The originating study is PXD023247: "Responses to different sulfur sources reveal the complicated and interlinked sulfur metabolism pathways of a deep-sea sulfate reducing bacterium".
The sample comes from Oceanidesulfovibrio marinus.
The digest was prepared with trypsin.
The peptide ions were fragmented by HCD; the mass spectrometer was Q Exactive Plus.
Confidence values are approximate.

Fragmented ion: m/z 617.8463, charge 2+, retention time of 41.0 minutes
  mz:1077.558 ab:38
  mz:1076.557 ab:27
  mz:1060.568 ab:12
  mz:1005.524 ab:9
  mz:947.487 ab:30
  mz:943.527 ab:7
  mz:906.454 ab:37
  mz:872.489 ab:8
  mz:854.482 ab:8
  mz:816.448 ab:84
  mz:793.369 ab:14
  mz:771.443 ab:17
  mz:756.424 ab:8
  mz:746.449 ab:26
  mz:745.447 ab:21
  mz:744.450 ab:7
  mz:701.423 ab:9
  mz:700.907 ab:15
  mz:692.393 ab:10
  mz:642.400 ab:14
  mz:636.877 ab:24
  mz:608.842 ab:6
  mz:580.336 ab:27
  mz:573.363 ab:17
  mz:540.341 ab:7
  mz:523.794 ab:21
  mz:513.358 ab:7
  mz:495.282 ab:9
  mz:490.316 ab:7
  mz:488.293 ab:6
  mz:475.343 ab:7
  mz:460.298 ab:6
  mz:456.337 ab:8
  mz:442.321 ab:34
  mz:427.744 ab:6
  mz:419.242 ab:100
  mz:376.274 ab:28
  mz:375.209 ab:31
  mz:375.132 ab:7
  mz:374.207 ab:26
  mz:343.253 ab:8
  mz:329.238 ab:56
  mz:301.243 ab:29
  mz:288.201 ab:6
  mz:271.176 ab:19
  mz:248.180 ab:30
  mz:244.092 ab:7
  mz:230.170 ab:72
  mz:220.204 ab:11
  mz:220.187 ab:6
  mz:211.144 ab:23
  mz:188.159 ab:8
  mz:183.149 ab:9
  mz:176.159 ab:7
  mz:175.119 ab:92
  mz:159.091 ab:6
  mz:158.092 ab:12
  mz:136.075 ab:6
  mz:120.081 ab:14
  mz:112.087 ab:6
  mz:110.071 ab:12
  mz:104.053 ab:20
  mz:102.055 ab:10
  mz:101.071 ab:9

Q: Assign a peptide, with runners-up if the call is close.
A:
1) [TMT6plex]-VIMQDMLR (prob. 0.99)

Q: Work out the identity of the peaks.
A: 175.119 y1 | 288.201 y2 | 419.242 y3 | 793.369 y6 | 906.454 y7 | 329.238 b1 | 442.321 b2 | 573.363 b3 | 701.423 b4 | 816.448 b5 | 947.487 b6 | 1060.568 b7 | 158.092 y1-NH3 | 271.176 y2-NH3 | 301.243 a1 | 608.842 precursor-H2O²⁺ | 244.092 internal QD | 375.132 internal MQD | 101.071 Q immonium | 104.053 M immonium | 112.087 R-NH3 immonium | 230.170 cleaved tag

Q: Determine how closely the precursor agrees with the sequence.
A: Theoretical m/z = 617.8461, thus error = +0.3 ppm.

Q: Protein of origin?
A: 2,3-bisphosphoglycerate-independent phosphoglycerate mutase (gpmI, A0ABX6NBA1), residues 77 to 84.